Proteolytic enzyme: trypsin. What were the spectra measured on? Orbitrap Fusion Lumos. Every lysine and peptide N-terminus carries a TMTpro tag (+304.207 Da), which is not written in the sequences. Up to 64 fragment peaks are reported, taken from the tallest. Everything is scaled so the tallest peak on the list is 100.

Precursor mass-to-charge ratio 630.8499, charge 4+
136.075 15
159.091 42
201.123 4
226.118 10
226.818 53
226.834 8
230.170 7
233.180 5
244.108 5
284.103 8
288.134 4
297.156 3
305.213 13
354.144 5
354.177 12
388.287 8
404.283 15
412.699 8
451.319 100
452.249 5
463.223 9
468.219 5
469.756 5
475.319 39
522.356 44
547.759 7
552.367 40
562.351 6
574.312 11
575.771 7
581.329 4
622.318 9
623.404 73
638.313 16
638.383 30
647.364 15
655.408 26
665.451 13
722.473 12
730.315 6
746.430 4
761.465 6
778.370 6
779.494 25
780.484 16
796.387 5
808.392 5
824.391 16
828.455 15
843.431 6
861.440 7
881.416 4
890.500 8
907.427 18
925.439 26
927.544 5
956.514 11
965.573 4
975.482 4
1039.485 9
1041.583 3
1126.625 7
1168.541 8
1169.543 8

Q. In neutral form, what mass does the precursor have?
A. First m/z − 1.00728, then × 4: 2519.370 Da.

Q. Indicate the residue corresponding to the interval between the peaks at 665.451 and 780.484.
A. The observed gap, 115.033, agrees with the residue mass of aspartate (D), 115.027.

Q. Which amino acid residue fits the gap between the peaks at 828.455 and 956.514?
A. The gap comes to 128.059. The residue that fits is glutamine (Q), residue mass 128.059.

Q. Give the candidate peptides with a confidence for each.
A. VAYW(+3.99)QVAPQQNFDLTK - 90%

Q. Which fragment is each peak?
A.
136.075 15 imm(Y)
159.091 42 imm(W)
201.123 4 unknown
226.118 10 unknown
226.818 53 unknown
226.834 8 unknown
230.170 7 unknown
233.180 5 unknown
244.108 5 unknown
284.103 8 unknown
288.134 4 unknown
297.156 3 internal APQ
305.213 13 tag ion
354.144 5 unknown
354.177 12 internal PQQ
388.287 8 unknown
404.283 15 b1
412.699 8 unknown
451.319 100 y1
452.249 5 unknown
463.223 9 unknown
468.219 5 internal PQQN
469.756 5 unknown
475.319 39 b2
522.356 44 unknown
547.759 7 unknown
552.367 40 y2
562.351 6 unknown
574.312 11 unknown
575.771 7 unknown
581.329 4 unknown
622.318 9 unknown
623.404 73 unknown
638.313 16 unknown
638.383 30 b3
647.364 15 unknown
655.408 26 unknown
665.451 13 y3
722.473 12 unknown
730.315 6 internal PQQNFD
746.430 4 unknown
761.465 6 unknown
778.370 6 unknown
779.494 25 unknown
780.484 16 y4
796.387 5 unknown
808.392 5 unknown
824.391 16 unknown
828.455 15 b4
843.431 6 unknown
861.440 7 unknown
881.416 4 unknown
890.500 8 unknown
907.427 18 unknown
925.439 26 unknown
927.544 5 y5
956.514 11 b5
965.573 4 unknown
975.482 4 unknown
1039.485 9 unknown
1041.583 3 y6
1126.625 7 b7
1168.541 8 unknown
1169.543 8 unknown

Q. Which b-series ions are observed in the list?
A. b1, b2, b3, b4, b5 and b7.

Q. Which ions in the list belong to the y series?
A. y1, y2, y3, y4, y5 and y6.